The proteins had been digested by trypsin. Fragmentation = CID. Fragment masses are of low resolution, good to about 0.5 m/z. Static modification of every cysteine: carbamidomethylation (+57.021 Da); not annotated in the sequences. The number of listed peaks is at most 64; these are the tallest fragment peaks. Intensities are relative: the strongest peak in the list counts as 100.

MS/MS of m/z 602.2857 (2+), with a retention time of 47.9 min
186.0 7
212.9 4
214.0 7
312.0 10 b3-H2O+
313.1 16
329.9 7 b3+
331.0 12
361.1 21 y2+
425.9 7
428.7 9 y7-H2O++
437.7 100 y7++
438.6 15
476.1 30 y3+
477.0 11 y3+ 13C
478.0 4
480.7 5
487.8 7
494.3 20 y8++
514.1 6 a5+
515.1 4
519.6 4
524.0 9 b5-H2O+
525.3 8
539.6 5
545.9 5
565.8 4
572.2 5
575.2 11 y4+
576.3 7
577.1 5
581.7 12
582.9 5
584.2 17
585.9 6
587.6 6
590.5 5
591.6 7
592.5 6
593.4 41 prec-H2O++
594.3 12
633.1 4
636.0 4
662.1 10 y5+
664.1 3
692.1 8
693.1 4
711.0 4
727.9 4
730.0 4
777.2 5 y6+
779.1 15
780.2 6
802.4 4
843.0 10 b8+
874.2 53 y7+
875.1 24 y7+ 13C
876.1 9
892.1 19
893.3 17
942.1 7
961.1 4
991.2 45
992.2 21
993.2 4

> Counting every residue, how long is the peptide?
A total of 10 residues.

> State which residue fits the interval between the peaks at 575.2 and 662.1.
Observed 86.9, residue mass 87.0, matched to serine (S).

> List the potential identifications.
ESLPDSVDWR
P(correct): 0.99